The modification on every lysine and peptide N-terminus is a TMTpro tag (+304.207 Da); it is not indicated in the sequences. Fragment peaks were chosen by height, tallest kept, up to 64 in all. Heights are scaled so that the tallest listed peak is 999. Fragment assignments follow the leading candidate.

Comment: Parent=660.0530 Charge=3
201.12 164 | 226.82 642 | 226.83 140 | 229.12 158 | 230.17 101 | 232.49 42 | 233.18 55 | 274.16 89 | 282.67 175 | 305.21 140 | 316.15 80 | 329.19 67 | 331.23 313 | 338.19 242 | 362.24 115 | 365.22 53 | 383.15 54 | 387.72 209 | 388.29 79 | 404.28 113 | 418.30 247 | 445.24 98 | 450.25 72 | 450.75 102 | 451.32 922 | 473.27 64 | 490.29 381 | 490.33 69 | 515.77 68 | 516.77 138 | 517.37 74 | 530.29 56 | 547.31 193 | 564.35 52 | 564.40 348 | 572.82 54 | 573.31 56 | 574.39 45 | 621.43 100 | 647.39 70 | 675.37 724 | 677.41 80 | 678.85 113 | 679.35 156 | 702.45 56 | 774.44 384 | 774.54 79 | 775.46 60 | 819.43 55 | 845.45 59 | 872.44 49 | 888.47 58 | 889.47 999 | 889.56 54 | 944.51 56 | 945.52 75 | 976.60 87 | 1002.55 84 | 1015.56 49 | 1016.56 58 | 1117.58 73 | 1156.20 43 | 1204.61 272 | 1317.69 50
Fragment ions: y_1 (451.32), y_2 (564.40), y_3++ (331.23), y_4 (774.54), y_5 (889.56), y_6 (976.60), b_1 (362.24), b_2 (490.29), b_3 (547.31), b_4 (675.37), b_5 (774.44), b_6 (889.47), b_7 (1002.55), b_9 (1204.61), b_10 (1317.69), b_2-NH3 (473.27), b_3-NH3 (530.29), b_6-NH3 (872.44), int IS (201.12), int DI (229.12), int DIS (316.15), cleaved tag (305.21)
Plausible peptides:
1. GQGQVDISDLPLK - 50%
2. GQGQVDISDLPIK - 50%
The sequence fits with Ile and with Leu.

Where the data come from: The sample under study is from Bdellovibrio bacteriovorus HD100. The sample: strain: HD100 and K-12 MG1655; material: cell pellet; genotype: wild type; medium: Ca/HEPES buffer. Digested with trypsin. The measurements were made on Orbitrap Fusion Lumos.